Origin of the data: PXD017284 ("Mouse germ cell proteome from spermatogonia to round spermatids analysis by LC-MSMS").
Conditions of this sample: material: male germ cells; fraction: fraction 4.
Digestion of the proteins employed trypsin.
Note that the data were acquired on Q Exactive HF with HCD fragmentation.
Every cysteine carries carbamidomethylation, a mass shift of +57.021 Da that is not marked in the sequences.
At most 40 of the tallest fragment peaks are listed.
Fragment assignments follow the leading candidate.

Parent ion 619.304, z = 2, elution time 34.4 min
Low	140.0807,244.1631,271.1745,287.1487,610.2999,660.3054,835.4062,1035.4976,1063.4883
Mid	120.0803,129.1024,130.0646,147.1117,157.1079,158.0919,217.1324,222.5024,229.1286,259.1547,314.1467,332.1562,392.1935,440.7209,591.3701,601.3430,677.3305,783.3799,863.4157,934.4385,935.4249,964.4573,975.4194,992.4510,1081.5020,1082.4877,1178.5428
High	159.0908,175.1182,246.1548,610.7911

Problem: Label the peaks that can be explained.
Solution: 175.1182 -> y1 +R, 246.1548 -> y2 +A, 934.4385 -> y8, 1081.5020 -> y9 +F, 677.3305 -> b6, 863.4157 -> b7 +W, 992.4510 -> b8 +E, 1063.4883 -> b9 +A, 157.1079 -> y1-H2O, 158.0919 -> y1-NH3, 229.1286 -> y2-NH3, 287.1487 -> b2-NH3, 660.3054 -> b6-NH3, 975.4194 -> b8-NH3, 964.4573 -> a8, 1035.4976 -> a9, 610.2999 -> p-H2O^2, 610.7911 -> p-NH3^2, 120.0803 -> imm(F), 159.0908 -> imm(W)

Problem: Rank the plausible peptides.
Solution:
* RFSASQWEAR, confident

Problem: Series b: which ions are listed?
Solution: b6, b7, b8 and b9.